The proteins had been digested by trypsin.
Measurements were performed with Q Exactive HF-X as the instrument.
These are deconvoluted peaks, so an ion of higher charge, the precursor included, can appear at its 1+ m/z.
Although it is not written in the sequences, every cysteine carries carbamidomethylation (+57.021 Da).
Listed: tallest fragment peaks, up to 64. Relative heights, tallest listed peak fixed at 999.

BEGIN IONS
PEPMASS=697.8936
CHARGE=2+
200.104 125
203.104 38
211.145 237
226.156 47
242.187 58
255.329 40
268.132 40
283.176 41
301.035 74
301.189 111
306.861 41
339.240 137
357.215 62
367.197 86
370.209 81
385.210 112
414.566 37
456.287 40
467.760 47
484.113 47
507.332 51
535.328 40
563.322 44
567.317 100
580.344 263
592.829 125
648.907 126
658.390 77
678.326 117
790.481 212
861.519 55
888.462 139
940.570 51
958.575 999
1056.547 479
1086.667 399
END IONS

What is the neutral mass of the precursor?
M = (m/z − 1.00728) × 2 = 1393.773 Da.

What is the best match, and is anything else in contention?
1. PIKPAPLPLS[+79.9663]PGK (confidence 99%)

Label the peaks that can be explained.
211.145 b2; 226.156 internal KP; 242.187 internal IK; 283.176 y3-H2O; 301.189 y3; 339.240 b3; 370.209 y4-H3PO4; 507.332 b5; 580.344 y6-H3PO4; 592.829 y11++; 648.907 precursor-H3PO4++; 678.326 y6; 790.481 y8-H3PO4; 861.519 y9-H3PO4; 888.462 y8; 958.575 y10-H3PO4; 1056.547 y10; 1086.667 y11-H3PO4